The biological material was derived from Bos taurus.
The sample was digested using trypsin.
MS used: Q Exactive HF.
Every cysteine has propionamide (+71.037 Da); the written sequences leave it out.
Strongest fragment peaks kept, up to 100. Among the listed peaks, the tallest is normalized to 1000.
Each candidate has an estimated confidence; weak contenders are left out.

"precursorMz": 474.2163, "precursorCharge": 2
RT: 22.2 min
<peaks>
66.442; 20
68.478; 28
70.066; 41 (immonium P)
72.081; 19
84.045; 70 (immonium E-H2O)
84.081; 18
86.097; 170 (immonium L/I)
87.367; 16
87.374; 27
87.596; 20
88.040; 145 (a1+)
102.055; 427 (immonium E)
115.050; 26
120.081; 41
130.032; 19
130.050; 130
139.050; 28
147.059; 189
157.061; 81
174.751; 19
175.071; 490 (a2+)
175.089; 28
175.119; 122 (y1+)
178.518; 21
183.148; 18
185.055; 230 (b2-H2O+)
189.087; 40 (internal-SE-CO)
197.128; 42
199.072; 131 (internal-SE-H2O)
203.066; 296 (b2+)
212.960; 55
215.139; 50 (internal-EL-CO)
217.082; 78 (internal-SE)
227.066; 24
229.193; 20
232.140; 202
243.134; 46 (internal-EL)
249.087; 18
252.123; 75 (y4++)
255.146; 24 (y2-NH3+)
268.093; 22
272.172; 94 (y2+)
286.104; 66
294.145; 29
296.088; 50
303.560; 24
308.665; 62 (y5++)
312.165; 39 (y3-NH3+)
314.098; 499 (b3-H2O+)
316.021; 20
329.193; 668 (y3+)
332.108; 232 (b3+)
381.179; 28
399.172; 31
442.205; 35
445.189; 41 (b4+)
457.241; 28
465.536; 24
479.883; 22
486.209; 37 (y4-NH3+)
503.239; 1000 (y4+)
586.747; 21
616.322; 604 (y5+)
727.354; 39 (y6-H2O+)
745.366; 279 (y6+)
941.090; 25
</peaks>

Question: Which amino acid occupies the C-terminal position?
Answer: R (arginine).

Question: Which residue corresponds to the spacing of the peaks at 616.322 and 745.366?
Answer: The spacing comes out at 129.044. That corresponds to glutamate (E), residue mass 129.043.

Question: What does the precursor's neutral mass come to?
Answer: M = (m/z − 1.00728) × 2 = 946.418 Da.

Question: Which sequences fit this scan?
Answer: DSELCGPR [almost certain, 99%]

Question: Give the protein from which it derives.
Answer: Protein HP-25 homolog 1 (Q2KIX7), residues 35 to 42; the same sequence is also encoded elsewhere (other genes: 1).

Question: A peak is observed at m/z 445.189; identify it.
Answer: The signal at m/z 445.189 corresponds to b4+, namely the first 4 residues (DSEL), charge 1+.